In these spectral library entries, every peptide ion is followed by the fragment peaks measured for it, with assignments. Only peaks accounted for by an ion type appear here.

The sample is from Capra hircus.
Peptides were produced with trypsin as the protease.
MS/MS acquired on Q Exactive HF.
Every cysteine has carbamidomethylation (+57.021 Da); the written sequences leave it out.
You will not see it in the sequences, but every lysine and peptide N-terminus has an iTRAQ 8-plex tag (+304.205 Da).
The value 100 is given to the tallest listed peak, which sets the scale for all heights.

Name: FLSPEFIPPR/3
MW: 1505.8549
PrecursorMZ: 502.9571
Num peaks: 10
175.120 49 y1+
255.145 32 y2-NH3+
352.197 53 y3-NH3+
369.226 90 y3+
424.284 29 a1+
452.278 100 b1+
482.312 44 y4+
629.376 48 y5+
634.384 29 b3-H2O+
652.394 28 b3+
Assignment confidence: 99%

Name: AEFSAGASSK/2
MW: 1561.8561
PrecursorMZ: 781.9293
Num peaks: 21
305.208 32 whole tag
348.250 9 a1+
376.245 100 b1+
451.316 27 y1+
477.293 17 a2+
505.289 66 b2+
538.347 25 y2+
624.374 11 a3+
625.375 12 y3+
652.351 35 b3+
696.416 9 y4+
711.391 11 a4+
721.377 17 b4-H2O+
739.383 34 b4+
753.439 24 y5+
810.420 21 b5+
824.471 15 y6+
867.439 35 b6+
910.490 12 a7+
911.505 18 y7+
938.479 20 b7+
Assignment confidence: 99%

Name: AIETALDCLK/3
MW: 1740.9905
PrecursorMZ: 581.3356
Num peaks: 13
102.055 35 imm E
133.043 28 imm C(cam)
305.209 38 whole tag
376.246 82 b1+
420.237 24 y4++
451.314 100 y1+
489.328 45 b2+
564.398 23 y2+
618.371 41 b3+
701.402 49 b4-H2O+
719.417 23 b4+
724.435 15 y3+
790.458 41 b5+
Assignment confidence: 99%